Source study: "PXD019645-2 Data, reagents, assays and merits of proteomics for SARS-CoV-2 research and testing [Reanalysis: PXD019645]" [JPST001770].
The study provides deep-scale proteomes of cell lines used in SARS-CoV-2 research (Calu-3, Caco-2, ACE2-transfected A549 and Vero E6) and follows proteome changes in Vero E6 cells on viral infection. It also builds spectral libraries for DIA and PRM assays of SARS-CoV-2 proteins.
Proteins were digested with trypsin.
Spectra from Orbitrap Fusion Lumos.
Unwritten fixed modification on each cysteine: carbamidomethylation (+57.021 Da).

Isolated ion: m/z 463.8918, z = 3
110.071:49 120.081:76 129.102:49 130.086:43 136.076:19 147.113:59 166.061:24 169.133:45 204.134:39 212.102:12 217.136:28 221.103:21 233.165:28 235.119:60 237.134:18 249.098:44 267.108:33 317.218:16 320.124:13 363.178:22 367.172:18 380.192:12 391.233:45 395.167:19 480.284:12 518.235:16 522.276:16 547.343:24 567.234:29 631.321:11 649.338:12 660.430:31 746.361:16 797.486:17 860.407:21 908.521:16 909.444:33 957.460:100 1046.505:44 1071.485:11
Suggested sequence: IFGDPNSHMPFK (99%)
Modifications: none; Molecular formula: C64H92N16O17S; Calculated mass: 1388.6547 Da; Order taken from the database: I1-D4, S7-H8, P10-F11
Ion assignments: 957.460 y(8)+ | 120.081 immonium F | 147.113 y(1)+ | 129.102 y(1)-H2O+ | 110.071 immonium H | 391.233 y(3)+ | 130.086 y(1)-NH3+ | 567.234 internal PNSHM | 233.165 a(2)+ | 860.407 y(7)+ | 522.276 y(4)+ | 746.361 y(6)+ | 320.124 internal FGD